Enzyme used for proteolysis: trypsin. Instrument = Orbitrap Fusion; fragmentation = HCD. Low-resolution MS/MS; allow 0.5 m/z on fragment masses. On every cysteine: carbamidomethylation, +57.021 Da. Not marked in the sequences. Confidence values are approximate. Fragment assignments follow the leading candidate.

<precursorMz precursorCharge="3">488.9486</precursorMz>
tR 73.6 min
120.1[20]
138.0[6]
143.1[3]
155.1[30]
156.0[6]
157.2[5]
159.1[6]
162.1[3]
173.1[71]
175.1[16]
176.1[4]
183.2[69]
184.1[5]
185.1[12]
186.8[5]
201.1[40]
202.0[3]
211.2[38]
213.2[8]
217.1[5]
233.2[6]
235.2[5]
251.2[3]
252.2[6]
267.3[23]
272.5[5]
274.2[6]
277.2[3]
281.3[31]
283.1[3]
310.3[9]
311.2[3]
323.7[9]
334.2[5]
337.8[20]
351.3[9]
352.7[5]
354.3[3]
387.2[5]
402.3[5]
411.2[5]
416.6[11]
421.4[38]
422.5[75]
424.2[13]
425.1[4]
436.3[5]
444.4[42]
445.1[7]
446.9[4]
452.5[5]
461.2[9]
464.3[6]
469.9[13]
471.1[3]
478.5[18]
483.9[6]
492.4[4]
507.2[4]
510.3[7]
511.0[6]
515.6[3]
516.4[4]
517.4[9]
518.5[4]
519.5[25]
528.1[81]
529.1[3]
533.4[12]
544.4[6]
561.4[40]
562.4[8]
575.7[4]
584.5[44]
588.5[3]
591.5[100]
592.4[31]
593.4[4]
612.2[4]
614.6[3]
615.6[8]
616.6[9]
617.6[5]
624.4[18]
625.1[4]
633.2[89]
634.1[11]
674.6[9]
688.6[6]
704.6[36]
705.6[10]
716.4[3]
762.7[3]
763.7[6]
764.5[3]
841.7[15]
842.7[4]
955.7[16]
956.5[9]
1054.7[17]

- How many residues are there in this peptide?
  13 residues.

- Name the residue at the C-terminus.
  That is arginine (R).

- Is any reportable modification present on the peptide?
  None to report.

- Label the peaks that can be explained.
  y1+ +R = 175.1, y2+ +V = 274.2, y4+ +GL = 444.4, y5+ +F = 591.5, y6+ +L = 704.6, y7+ +H = 841.7, y7++ = 421.4, y7+++ = 281.3, y8+ +N = 955.7, y8++ = 478.5, y9+ +V = 1054.7, y9++ = 528.1, y10++ +I = 584.5, y11++ +P = 633.2, y11+++ = 422.5, b2+ +AE = 201.1, b4+ +PI = 411.2, b5+ +V = 510.3, b6+ +N = 624.4, b2-H2O+ = 183.2, a2+ = 173.1, Imm-F = 120.1, y5+ 13C = 592.4, y6+ 13C = 705.6, y7+ 13C = 842.7, y8+ 13C = 956.5

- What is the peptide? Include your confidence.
  AEPIVNHLFGLVR
Posterior probability: 99%

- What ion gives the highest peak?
  That peak, m/z 591.5, is y5+: the last 5 residues (FGLVR), charge 1+.